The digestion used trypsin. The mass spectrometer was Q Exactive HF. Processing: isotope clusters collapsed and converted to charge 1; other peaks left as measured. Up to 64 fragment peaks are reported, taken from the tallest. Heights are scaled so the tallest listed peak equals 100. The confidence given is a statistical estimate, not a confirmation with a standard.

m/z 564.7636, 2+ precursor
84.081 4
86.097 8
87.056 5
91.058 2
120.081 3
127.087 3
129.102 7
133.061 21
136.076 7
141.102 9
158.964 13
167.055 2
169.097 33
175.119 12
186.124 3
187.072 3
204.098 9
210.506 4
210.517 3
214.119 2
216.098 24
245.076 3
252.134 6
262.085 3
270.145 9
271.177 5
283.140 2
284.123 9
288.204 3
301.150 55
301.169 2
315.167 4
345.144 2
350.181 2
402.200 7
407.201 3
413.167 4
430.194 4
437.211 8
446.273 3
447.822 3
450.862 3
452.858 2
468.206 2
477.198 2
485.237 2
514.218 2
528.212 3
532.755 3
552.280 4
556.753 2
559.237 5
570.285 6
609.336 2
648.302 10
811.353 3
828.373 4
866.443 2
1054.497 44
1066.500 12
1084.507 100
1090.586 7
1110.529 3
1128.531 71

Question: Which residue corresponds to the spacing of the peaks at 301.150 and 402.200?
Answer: Spacing 101.050 -> threonine (T), residue mass 101.048.

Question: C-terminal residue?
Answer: Asparagine [N].

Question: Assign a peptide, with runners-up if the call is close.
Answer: TNVDEPATPAN (very strong)

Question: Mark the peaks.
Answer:
* 133.061 = y1
* 204.098 = y2
* 301.150 = y3
* 402.200 = y4
* 570.285 = y6
* 216.098 = b2
* 315.167 = b3
* 430.194 = b4
* 559.237 = b5
* 828.373 = b8
* 187.072 = y2-NH3
* 283.140 = y3-H2O
* 284.123 = y3-NH3
* 552.280 = y6-H2O
* 413.167 = b4-NH3
* 811.353 = b8-NH3
* 252.134 = internal-PAT-H2O
* 270.145 = internal-PAT
* 87.056 = N immonium

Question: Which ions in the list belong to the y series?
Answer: y1, y2, y3, y4 and y6.